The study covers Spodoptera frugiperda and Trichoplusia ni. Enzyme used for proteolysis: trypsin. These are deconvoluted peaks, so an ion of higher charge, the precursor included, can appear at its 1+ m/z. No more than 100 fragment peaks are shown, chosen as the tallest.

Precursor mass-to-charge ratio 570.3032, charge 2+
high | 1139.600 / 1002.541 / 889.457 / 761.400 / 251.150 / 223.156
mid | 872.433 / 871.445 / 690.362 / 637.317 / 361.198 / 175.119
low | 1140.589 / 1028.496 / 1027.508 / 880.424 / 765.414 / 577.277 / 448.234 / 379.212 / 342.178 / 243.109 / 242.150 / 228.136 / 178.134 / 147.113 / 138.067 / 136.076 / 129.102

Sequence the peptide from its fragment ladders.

In neutral form, the 2+ precursor at m/z 570.3032 has a mass of 1138.592 Da.

With water plus a proton (19.018) as the starting point, the y ladder from the C-terminus reads:
y1 175.119: +156.101 = R
y3 448.234: +273.115 = a gap (could be C(+57.02) + L/I, or S + W, in either order)
y4 577.277: +129.043 = E
y5 690.362: +113.085 = L/I
y6 761.400: +71.038 = A
y7 889.457: +128.057 = Q
y8 1002.541: +113.084 = L/I
The gap from the last y ion to the whole peptide (MH+) is 137.06, which corresponds to H

We read the b series from the N-terminus, starting from a proton (1.007):
b2 251.150: +250.143 = a gap (could be H + L/I, in either order)
b3 379.212: +128.062 = Q

Partial sequence: HLQALE(273.115 Da)R. Any L could be I.

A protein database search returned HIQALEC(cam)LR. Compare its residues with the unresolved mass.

273.115 Da is C(cam)L, whose residues add up to 273.115.
Total: 1138.592 Da calculated, 1138.592 Da from the precursor.

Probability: 99%
Fragment assignments: [(175.119, "y1"), (223.156, "a2"), (242.150, "internal-IQ"), (251.150, "b2"), (361.198, "b3-H2O"), (379.212, "b3"), (448.234, "y3"), (577.277, "y4"), (690.362, "y5"), (761.400, "y6"), (871.445, "y7-H2O"), (872.433, "y7-NH3"), (889.457, "y7"), (1002.541, "y8"), (1139.600, "precursor")]